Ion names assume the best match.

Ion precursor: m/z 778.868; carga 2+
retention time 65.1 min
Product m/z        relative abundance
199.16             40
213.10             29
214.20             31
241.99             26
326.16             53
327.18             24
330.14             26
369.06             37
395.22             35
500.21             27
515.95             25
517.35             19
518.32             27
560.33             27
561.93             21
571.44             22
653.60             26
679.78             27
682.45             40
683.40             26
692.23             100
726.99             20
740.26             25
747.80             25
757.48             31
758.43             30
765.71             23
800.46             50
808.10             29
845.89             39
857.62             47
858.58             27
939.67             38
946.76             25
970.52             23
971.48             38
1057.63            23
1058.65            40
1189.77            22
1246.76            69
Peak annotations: y14^2+ or b14^2+ at 692.23, y8 at 800.46, y9 at 857.62, b6-H2O at 682.45, b3 at 369.06, b7 at 757.48, y9 13C at 858.58, b4 at 500.21, y10 at 970.52, y11 at 1057.63, y5 at 517.35
Assignment: [+43.0058]-MHGMSLGPADLAASR
Confidence in the match: fairly high, 85%
Modifications: carbamylation on the N-terminus; Intensity explained: 32%; Bond coverage: 6 of 14; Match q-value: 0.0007

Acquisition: Sample organism: Methylorubrum extorquens PA1. Sample conditions: strain: PA1; material: bacterial cells. The digest was prepared with trypsin. Mass spectrometer: Orbitrap Fusion. Fragmentation method: HCD. MS2 resolution: low (0.5 m/z tolerance).